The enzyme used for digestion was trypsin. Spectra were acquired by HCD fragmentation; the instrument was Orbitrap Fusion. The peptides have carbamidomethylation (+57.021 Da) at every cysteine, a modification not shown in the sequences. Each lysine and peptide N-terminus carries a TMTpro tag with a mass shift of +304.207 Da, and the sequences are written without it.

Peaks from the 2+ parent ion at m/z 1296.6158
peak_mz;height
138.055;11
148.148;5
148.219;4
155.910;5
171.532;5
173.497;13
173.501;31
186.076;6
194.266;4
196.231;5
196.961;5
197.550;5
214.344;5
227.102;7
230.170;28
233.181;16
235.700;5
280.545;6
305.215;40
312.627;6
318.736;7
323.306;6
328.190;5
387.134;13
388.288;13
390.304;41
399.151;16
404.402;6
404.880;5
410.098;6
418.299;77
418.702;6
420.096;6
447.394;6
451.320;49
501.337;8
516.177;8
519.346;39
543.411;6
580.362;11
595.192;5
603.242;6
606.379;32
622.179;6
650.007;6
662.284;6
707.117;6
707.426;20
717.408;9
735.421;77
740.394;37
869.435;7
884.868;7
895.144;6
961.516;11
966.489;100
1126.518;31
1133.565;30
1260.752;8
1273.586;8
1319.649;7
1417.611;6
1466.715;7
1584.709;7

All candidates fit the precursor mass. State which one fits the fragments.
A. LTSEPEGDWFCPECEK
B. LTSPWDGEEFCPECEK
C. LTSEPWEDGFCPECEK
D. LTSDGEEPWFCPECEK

LTSEPEGDWFCPECEK, listed as A. A count of matched b and y ions gives 15 for A, 12 for B, 13 for C and 13 for D.

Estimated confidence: 99%
Interpreted peaks: {"y(5)+": 966.49, "b(1)+": 418.30, "b(4)+": 735.42, "y(1)+": 451.32, "a(1)+": 390.30, "intact tag": 305.22, "b(2)+": 519.35, "y(3)+": 740.39, "b(3)+": 606.38, "y(6)+": 1126.52, "b(8)+": 1133.57, "a(4)+": 707.43, "int PEGD": 399.15, "int CPE": 387.13, "y(2)+": 580.36, "b(6)+": 961.52, "b(4)-H2O+": 717.41, "y(7)+": 1273.59, "int PECE": 516.18, "b(2)-H2O+": 501.34, "b(9)+": 1319.65, "b(10)+": 1466.72, "y(4)+": 869.44, "int EP": 227.10}